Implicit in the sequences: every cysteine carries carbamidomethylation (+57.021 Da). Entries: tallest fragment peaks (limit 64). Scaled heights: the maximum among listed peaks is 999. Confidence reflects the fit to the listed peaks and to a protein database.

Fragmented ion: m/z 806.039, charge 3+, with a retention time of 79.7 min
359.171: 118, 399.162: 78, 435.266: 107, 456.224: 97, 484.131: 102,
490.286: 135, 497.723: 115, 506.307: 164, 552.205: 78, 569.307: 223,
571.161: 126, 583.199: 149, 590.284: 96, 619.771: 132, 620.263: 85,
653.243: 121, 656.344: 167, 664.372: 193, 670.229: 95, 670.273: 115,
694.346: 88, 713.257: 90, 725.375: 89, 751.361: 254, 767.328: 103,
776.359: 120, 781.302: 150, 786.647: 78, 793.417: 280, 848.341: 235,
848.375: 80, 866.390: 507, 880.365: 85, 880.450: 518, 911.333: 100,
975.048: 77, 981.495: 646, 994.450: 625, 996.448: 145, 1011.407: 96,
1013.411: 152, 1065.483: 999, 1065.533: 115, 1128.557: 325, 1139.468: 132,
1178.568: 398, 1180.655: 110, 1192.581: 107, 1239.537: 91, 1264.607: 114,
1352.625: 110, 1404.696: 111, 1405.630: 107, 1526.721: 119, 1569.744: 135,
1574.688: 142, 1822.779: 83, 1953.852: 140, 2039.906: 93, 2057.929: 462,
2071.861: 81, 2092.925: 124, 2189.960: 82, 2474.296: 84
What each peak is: y4 at 490.286; y6 +CT at 751.361; y7 +D at 866.390; y8 +Q at 994.450; y8++ at 497.723; y9 +A at 1065.483; y10 +L at 1178.568; y7-H2O at 848.375; y12-H2O++ at 694.346; y13-NH3++ at 776.359; b12-NH3 at 1405.630
Candidates:
#1 NEM[Oxidation]PLSCYQVLAQDCTTELK | 90%
Modifications: oxidation on M3 | Molecular formula: C100H162N26O37S3 | Bonds covered: 6 of 19 | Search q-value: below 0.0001 | From protein: VWFD domain-containing protein (GSONMT00027918001, A0A060WWF8) | Position in protein: 752-771 | Measured neutral mass: 2415.095 Da | Stretches of unproven order: N1-V10, C15-T16, T17-K20

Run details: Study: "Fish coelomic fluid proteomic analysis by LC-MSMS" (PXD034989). Digestion was done with trypsin. Spectrometer: timsTOF Pro.